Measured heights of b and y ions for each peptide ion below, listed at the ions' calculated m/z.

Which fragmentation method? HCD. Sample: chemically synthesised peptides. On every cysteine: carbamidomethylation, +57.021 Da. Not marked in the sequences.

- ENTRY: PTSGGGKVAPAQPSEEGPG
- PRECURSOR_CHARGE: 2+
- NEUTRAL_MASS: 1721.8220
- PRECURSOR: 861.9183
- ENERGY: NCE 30
mz,Relative intensity,annotation
173.092,68.99,y_2+
199.108,9.00,b_2+
230.114,37.01,y_3+
286.140,3.00,b_3+
343.161,2.00,b_4+
359.156,11.00,y_4+
400.183,2.00,b_5+
457.204,2.00,b_6+
488.199,5.00,y_5+
526.280,12.00,b_12++
574.807,3.00,b_13++
575.231,2.00,y_6+
585.299,18.01,b_7+
618.323,5.00,b_14++
672.284,100.00,y_7+
682.844,7.00,b_15++
684.367,21.00,b_8+
747.365,13.00,b_16++
755.405,75.98,b_9+
775.876,13.00,b_17++
800.342,5.00,y_8+
824.402,2.00,b_18++
852.457,4.00,b_10+
923.495,13.00,b_11+
968.432,33.01,y_10+
1039.469,9.00,y_11+
1051.553,100.00,b_12+
1148.606,2.00,b_13+
1235.638,6.00,b_14+
1323.654,2.00,y_14+
1364.680,12.00,b_15+
1380.675,2.00,y_15+
1437.697,2.00,y_16+
1493.723,10.00,b_16+
1524.729,3.00,y_17+
1550.745,12.00,b_17+
1625.777,2.00,y_18+

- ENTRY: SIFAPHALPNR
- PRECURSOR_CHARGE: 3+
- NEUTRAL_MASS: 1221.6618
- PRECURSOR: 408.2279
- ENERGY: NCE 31
mz,Relative intensity,annotation
175.119,10.00,y_1+
201.123,12.00,b_2+
354.201,97.02,y_6++
386.215,28.00,y_3+
402.727,70.02,y_7++
419.235,6.00,b_8++
438.246,7.00,y_8++
499.299,32.01,y_4+
511.780,7.00,y_9++
570.336,100.00,y_5+
707.395,31.01,y_6+
804.448,27.00,y_7+
875.485,1.00,y_8+

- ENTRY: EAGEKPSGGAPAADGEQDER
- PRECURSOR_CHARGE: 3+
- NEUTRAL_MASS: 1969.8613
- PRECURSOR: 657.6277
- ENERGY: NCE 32
mz,Relative intensity,annotation
175.119,11.00,y_1+
201.087,6.00,b_2+
258.108,3.00,b_3+
304.162,47.00,y_2+
387.151,4.00,b_4+
419.188,7.00,y_3+
424.673,2.00,y_7++
442.709,5.00,b_10++
460.191,4.00,y_8++
491.235,6.00,b_11++
515.246,4.00,b_5+
526.754,6.00,b_12++
544.236,100.00,y_10++
547.247,21.00,y_4+
562.273,2.00,b_13++
579.755,1.00,y_11++
648.297,2.00,b_15++
676.290,10.00,y_5+
728.819,2.00,y_15++
733.311,77.98,y_6+
756.352,2.00,b_8+
792.866,3.00,y_16++
813.374,8.00,b_9+
848.338,83.01,y_7+
884.411,68.99,b_10+
885.898,7.00,y_18++
919.375,81.98,y_8+
921.417,5.00,y_19++
990.412,47.00,y_9+
1052.501,5.00,b_12+
1087.465,36.01,y_10+
1123.538,2.00,b_13+
1456.630,2.00,y_15+

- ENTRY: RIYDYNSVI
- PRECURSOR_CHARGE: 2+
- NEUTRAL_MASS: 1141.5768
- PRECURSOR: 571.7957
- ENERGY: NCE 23
mz,Relative intensity,annotation
132.102,23.71,y_1+
231.170,17.53,y_2+
270.192,1.03,b_2+
318.202,2.06,y_3+
413.198,11.34,b_6++
433.256,3.09,b_3+
456.714,44.34,b_7++
506.248,4.12,b_8++
548.283,8.25,b_4+
711.346,14.43,b_5+
825.389,23.71,b_6+
912.421,100.00,b_7+
1011.489,50.54,b_8+

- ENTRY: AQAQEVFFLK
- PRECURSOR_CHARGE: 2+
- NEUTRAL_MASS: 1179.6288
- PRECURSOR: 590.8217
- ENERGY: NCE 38
mz,Relative intensity,annotation
147.113,28.00,y_1+
200.103,100.00,b_2+
260.197,33.01,y_2+
271.140,16.00,b_3+
407.265,36.01,y_3+
554.334,37.01,y_4+
653.402,17.00,y_5+
782.445,18.99,y_6+
910.503,10.00,y_7+
981.540,30.00,y_8+

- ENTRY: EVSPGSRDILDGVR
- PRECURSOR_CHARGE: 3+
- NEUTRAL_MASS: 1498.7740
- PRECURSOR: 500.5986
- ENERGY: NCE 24
mz,Relative intensity,annotation
175.119,1.19,y_1+
229.118,11.90,b_2+
280.164,4.76,y_5++
316.150,2.38,b_3+
331.209,14.29,y_3+
357.182,1.19,b_7++
446.236,22.62,y_4+
471.238,1.19,b_9++
472.270,2.38,y_8++
515.786,4.76,y_9++
544.296,27.38,y_10++
559.320,15.48,y_5+
592.823,100.00,y_11++
636.339,100.00,y_12++
685.873,2.38,y_13++
941.469,1.19,b_9+

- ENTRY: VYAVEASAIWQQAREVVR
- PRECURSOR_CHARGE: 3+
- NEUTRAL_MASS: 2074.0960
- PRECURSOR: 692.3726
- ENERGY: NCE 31
mz,Relative intensity,annotation
175.119,8.60,y_1+
263.139,39.79,b_2+
274.187,2.15,y_2+
334.176,33.33,b_3+
373.256,1.07,y_3+
433.245,2.15,b_4+
493.281,2.15,y_8++
562.287,1.07,b_5+
586.320,7.53,y_9++
642.862,5.38,y_10++
678.381,9.68,y_11++
721.897,24.73,y_12++
757.415,43.02,y_13++
821.937,75.29,y_14++
871.471,40.87,y_15++
906.989,100.00,y_16++
988.521,11.83,y_17++

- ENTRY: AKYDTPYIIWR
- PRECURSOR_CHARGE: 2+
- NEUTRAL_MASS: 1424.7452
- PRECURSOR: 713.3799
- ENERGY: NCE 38
mz,Relative intensity,annotation
175.119,33.01,y_1+
200.139,41.99,b_2+
361.198,17.00,y_2+
363.203,15.00,b_3+
474.282,13.00,y_3+
478.230,3.00,b_4+
579.277,2.00,b_5+
587.366,10.00,y_4+
677.861,2.00,y_10++
750.430,10.00,y_5+
847.482,100.00,y_6+
948.530,77.00,y_7+
1063.557,49.00,y_8+
1226.620,64.99,y_9+